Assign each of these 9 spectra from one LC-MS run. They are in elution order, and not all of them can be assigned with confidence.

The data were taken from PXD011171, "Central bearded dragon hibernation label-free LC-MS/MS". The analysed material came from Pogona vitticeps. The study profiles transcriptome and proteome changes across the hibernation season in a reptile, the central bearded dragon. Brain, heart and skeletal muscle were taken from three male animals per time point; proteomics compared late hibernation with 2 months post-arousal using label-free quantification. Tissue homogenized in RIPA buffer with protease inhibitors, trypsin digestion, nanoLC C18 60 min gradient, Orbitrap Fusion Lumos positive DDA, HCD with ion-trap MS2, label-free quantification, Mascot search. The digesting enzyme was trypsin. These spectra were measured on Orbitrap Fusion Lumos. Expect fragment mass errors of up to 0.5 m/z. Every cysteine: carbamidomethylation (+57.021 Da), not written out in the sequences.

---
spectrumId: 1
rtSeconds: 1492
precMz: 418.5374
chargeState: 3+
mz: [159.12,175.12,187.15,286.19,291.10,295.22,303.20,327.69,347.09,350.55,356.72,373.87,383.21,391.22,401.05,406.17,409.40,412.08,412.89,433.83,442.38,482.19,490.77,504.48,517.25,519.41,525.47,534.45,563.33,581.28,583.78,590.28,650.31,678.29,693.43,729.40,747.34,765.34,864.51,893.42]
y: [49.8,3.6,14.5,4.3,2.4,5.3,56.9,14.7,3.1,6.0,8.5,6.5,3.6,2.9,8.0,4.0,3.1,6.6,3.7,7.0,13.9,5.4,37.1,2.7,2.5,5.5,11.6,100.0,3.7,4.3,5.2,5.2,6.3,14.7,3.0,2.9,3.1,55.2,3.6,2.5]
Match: SVSPHRGDDQR, probability 0.99
Mods: none; Calculated mass: 1252.5909 Da; Protein match: Regulating synaptic membrane exocytosis protein 1 isoform X1 (RIMS1, A0ABM5GDQ8); Observed mass: 1252.590 Da
Matched peaks: y1 175.12; y2 303.20; y5 590.28; y6++ 373.87; y7++ 442.38; y8++ 490.77; y8+++ 327.69; y9++ 534.45; y9+++ 356.72; y10++ 583.78; b2 187.15; y2-NH3 286.19; y3-NH3 401.05; y9-H2O++ 525.47; a2 159.12

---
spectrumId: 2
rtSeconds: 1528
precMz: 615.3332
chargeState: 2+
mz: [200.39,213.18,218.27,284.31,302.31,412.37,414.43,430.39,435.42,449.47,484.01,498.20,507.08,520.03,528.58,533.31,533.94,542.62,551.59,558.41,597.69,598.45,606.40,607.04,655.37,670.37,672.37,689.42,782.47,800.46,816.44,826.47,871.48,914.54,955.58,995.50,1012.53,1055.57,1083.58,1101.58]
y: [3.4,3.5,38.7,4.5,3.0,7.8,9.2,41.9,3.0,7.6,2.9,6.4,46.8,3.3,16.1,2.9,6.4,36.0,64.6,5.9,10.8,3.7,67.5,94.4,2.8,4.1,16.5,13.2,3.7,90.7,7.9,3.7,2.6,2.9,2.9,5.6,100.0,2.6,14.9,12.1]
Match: GSIRSGNKPDAK, probability 0.99
Mods: none; Calculated mass: 1228.6524 Da; Protein match: Cell cycle exit and neuronal differentiation protein 1 (CEND1, A0ABM5F8I4); Observed mass: 1228.652 Da
Matched peaks: y2 218.27; y4 430.39; y8 816.44; b4 414.43; b8 800.46; b10 1012.53; b10++ 507.08; b11 1083.58; y4-H2O 412.37; y9-NH3 955.58; b8-H2O 782.47; b10-NH3 995.50; a11 1055.57; y6 or b7 672.37; parent-H2O++ 606.40

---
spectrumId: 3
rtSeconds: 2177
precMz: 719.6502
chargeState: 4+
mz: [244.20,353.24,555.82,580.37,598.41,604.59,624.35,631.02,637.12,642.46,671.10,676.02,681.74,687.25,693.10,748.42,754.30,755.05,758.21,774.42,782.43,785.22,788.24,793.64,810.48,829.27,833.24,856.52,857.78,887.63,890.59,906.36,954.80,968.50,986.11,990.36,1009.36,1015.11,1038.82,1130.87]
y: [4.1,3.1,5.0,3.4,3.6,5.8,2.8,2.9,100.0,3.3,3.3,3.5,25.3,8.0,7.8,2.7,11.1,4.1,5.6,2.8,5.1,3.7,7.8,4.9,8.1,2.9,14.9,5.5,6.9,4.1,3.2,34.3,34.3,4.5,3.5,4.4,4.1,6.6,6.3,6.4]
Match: SAPASTTPSPAPPGAAAAPASRPKPKPAVPK, probability 0.90
Mods: none; Calculated mass: 2874.5716 Da; Protein match: Microtubule-associated protein (LOC110082539, A0ABM5GME4); Observed mass: 2874.572 Da
Matched peaks: y2 244.20; y15++ 758.21; y16++ 793.64; y17++ 829.27; y18++ 857.78; y19++ 906.36; y20++ 954.80; y21++ 990.36; y22++ 1038.82; y24++ 1130.87; y24+++ 754.30; b11 968.50; b16++ 681.74; y20+++ or b15-H2O++ 637.12

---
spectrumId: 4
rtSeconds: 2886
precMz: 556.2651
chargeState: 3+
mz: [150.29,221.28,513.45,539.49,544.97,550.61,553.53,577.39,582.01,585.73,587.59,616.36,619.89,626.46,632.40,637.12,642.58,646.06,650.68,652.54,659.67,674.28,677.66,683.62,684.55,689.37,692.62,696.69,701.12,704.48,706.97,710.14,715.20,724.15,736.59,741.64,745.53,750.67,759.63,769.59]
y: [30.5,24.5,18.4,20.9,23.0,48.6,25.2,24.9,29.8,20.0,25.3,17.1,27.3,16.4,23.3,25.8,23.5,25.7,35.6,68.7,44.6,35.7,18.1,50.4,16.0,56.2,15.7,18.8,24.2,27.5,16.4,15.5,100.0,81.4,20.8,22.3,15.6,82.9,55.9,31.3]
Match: QGNTKQRIDEFEAM, probability 0.98
Mods: none; Calculated mass: 1665.7781 Da; Observed mass: 1665.773 Da
Matched peaks: y1 150.29; y2 221.28; y5 626.46; y12++ 741.64; b10++ 585.73; b11++ 659.67; b12++ 724.15; b13++ 759.63; parent-H2O+++ 550.61

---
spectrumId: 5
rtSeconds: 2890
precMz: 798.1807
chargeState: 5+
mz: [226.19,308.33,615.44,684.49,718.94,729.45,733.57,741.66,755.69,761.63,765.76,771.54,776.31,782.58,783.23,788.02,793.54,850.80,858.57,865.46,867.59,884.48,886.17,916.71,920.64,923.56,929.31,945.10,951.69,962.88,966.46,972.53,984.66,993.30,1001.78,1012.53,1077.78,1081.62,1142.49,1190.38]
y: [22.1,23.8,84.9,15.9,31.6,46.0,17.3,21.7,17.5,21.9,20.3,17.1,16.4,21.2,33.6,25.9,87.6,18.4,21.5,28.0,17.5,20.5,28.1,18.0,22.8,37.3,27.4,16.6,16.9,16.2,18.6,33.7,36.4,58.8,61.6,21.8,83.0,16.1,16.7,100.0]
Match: IISAHGCKVDNSSLTGESEPQTRSPDFTNENPLETR, probability 0.90
Mods: only the fixed ones; Calculated mass: 3985.8712 Da; Protein match: Sodium/potassium-transporting ATPase subunit alpha (ATP1A1, A0ABM5FQV5); Observed mass: 3985.867 Da
Matched peaks: y5 615.44; y5++ 308.33; y6 729.45; y7 858.57; y8 972.53; y17++ 1001.78; y20+++ 783.23; b8 867.59; b9 966.46; b10 1081.62; b18++ 929.31; b19++ 993.30; b22+++ 771.54; b26+++ 923.56; b19-H2O++ 984.66

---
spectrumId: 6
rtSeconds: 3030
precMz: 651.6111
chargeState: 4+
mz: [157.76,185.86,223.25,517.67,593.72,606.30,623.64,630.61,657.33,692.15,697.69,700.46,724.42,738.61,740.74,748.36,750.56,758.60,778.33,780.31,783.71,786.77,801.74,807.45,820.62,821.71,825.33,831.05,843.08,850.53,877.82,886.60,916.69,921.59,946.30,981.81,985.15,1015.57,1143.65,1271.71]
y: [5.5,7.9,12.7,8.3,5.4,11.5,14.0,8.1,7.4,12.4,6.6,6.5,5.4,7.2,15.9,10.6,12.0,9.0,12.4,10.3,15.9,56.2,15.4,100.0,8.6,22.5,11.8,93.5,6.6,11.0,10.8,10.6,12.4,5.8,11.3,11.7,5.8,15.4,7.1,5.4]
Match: IAAEEKAHLAAVQQKEQQLLQTR, probability 0.99
Mods: none; Calculated mass: 2602.4191 Da; Protein match: Plectin isoform X1 (PLEC, A0A6J0ULI9); Observed mass: 2602.415 Da
Matched peaks: y5 630.61; y6 758.60; y7 886.60; y8 1015.57; y9 1143.65; y10 1271.71; y11++ 700.46; y15++ 877.82; y16++ 946.30; y17++ 981.81; y18+++ 697.69; y20+++ 783.71; y21+++ 807.45; y22+++ 831.05; b8 850.53; b10++ or y4 517.67

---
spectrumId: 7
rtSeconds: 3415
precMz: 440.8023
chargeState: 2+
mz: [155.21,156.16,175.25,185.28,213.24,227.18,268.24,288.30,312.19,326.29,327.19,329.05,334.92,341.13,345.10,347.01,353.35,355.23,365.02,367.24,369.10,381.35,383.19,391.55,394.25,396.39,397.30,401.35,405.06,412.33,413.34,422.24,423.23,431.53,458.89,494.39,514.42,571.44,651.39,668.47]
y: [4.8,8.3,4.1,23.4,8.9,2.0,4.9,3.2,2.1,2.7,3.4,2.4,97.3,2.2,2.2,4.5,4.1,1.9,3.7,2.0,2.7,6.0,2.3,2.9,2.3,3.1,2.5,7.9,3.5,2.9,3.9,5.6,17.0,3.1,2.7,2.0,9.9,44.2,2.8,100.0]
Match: VLPGLLLR, probability 0.99
Mods: none; Calculated mass: 879.5906 Da; Protein match: GTP:AMP phosphotransferase AK3, mitochondrial (AK3, A0ABM5FS64); Observed mass: 879.590 Da
Matched peaks: y1 175.25; y2 288.30; y3 401.35; y4 514.42; y5 571.44; y6 668.47; y6++ 334.92; b2 213.24; b4 367.24; a2 185.28

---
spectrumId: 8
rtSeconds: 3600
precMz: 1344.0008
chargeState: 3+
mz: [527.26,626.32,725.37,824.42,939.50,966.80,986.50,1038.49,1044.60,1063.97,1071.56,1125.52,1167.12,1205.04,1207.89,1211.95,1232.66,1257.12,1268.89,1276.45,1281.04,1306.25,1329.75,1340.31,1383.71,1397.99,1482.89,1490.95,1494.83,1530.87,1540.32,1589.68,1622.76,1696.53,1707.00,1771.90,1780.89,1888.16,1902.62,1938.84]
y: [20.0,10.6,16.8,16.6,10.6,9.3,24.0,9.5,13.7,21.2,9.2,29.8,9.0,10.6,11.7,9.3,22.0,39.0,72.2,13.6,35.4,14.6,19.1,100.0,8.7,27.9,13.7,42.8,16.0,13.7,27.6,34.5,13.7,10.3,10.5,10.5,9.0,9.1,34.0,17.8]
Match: IIPGADADVVVWDPEATKTISAGTQVQGGDVNLYENMR, probability 0.90
Mods: none; Calculated mass: 4028.9790 Da; Protein match: Dihydropyrimidinase-related protein 5 isoform X1 (DPYSL5, A0ABM5F8S4); Observed mass: 4028.981 Da
Matched peaks: y7 939.50; y8 1038.49; y13 1494.83; y14 1622.76; y16 1780.89; y18 1938.84; y25++ 1340.31; y26++ 1397.99; y27++ 1490.95; y28++ 1540.32; y29++ 1589.68; y36++ 1902.62; b22++ 1125.52; b24++ 1205.04; a9 824.42; a8 or b14++ 725.37; b25++ or y36+++ 1268.89

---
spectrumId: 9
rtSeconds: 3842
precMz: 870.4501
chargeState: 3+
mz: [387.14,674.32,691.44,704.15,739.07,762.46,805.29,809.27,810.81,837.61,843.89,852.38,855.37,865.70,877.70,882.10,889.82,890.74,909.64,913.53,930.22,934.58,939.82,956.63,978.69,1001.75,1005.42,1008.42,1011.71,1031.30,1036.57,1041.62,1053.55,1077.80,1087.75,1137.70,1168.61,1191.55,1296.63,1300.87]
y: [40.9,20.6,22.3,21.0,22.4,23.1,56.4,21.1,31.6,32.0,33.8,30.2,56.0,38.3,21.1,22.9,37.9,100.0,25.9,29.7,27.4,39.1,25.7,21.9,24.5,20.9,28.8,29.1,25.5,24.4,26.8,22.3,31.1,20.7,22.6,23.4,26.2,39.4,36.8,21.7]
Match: TTVVEVEEIVDVGSFAPEDIHVPK, probability 0.60
Observed mass: 2608.328 Da
Matched peaks: y7 837.61; y8 934.58; y9 1005.42; y12 1296.63; y15++ 805.29; y6-NH3 691.44